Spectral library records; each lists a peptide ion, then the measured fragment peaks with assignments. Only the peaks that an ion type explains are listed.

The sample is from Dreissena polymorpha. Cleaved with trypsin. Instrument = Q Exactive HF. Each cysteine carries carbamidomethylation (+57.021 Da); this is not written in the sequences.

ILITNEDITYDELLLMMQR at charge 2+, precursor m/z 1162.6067
175.12=23 <y1>
187.14=5 <int. IT-CO>
199.18=32 <a2>
215.14=13 <int. IT>
216.10=6 <int. TN>
227.18=57 <b2>
244.09=7 <int. NE>
303.18=6 <y2>
328.22=4 <int. LIT>
329.18=5 <int. ITN>
340.26=5 <b3>
345.14=7 <int. TNE>
359.12=5 <int. NED>
434.22=26 <y3>
460.17=14 <int. TNED>
565.26=30 <y4>
667.36=5 <b6-NH3>
678.34=29 <y5>
791.43=18 <y6>
799.42=5 <b7>
904.51=21 <y7>
1033.55=32 <y8>
1148.59=31 <y9>
1311.65=41 <y10>
1394.69=5 <y11-H2O>
1412.69=100 <y11>
1525.78=29 <y12>
1640.80=46 <y13>
1769.84=18 <y14>
1883.89=20 <y15>
1984.94=27 <y16>
ID confidence: probable

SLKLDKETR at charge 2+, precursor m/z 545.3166
84.08=79 <K-NH3 immonium>
86.10=77 <L/I immonium>
102.06=5 <E immonium>
173.13=86 <a2>
175.12=40 <y1>
201.12=5 <b2>
242.19=6 <int. LK>
276.17=54 <y2>
436.74=21 <y7-NH3 2+>
442.30=17 <b4>
445.26=52 <y7 2+>
533.30=53 <y4>
536.31=7 <precursor-H2O 2+>
648.33=62 <y5>
761.42=100 <y6>
889.51=49 <y7>
ID confidence: secure

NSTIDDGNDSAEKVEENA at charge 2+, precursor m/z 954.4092
174.09=15 <a2>
184.07=7 <b2-H2O>
185.06=8 <b2-NH3>
187.07=15 <y2-NH3>
187.14=27 <int. TI-CO>
202.08=57 <b2>
204.10=22 <y2>
215.14=12 <int. TI>
226.08=18 <int. EN-H2O>
229.12=9 <int. ID>
244.09=4 <int. EN>
275.14=8 <a3>
285.12=100 <b3-H2O>
303.13=26 <b3>
315.13=10 <y3-H2O>
330.17=10 <int. TID>
357.21=3 <int. EKV>
398.20=24 <b4-H2O>
402.12=4 <int. DDGN>
416.21=4 <b4>
689.35=21 <y6>
801.38=14 <y7-NH3>
818.39=12 <y7>
889.42=4 <y8>
932.36=3 <b9>
976.45=12 <y9>
1091.49=7 <y10>
1245.54=7 <y12-NH3>
1262.54=12 <y12>
1377.57=11 <y13>
1446.63=7 <b14>
1475.57=12 <y14-NH3>
1492.60=29 <y14>
1605.68=9 <y15>
ID confidence: secure

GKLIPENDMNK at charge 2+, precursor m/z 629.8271
102.06=6 <E immonium>
129.10=100 <y1-H2O>
130.09=7 <y1-NH3>
147.11=21 <y1>
169.10=5 <b2-NH3>
186.12=62 <b2>
261.16=5 <y2>
281.20=73 <b3-H2O>
299.21=51 <b3>
355.27=6 <int. KLI>
384.30=20 <a4>
392.20=6 <y3>
412.29=21 <b4>
456.17=29 <int. PEND>
507.22=6 <y4>
621.27=7 <y5>
830.34=9 <y7-NH3>
847.36=76 <y7>
960.44=17 <y8>
ID confidence: secure

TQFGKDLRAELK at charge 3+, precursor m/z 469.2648
101.07=9 <Q immonium>
102.05=3 <E immonium>
120.08=42 <F immonium>
129.10=100 <y1-H2O>
130.09=47 <y1-NH3>
147.11=53 <y1>
202.12=3 <a2>
212.10=7 <b2-H2O>
230.11=33 <b2>
242.19=4 <y2-H2O>
260.20=29 <y2>
365.23=34 <y6 2+>
486.79=6 <y8 2+>
515.31=16 <y9 2+>
588.84=13 <y10 2+>
677.33=4 <b6>
729.46=19 <y6>
826.48=4 <y7-H2O>
844.49=19 <y7>
1029.59=7 <y9>
ID confidence: secure